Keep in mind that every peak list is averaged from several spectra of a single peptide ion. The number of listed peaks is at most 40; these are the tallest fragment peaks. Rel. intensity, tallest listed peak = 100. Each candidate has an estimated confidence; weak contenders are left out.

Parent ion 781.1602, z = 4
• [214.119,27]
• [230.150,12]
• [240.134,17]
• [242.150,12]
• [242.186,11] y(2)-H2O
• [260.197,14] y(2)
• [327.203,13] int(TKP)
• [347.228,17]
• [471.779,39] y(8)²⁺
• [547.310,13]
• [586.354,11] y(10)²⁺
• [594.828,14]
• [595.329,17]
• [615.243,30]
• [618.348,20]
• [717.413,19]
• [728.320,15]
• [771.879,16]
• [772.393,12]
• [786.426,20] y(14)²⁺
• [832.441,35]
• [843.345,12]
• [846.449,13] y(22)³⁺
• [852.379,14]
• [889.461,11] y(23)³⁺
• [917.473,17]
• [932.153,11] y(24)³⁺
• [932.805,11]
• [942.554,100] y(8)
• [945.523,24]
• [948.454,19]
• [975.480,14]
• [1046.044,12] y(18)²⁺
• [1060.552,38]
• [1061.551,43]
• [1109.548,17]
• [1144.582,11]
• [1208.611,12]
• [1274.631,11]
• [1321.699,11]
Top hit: N(+0.98)VLKEEGFIEDFKVEGDTKPELELTLK
How sure: 0.90
Modifications: deamidation on N1
Molecular formula: C141H225N31O48
Monoisotopic mass: 3120.6118 Da
Protein's organism: Escherichia coli

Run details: The sample was obtained from Escherichia coli. Fragmentation | HCD.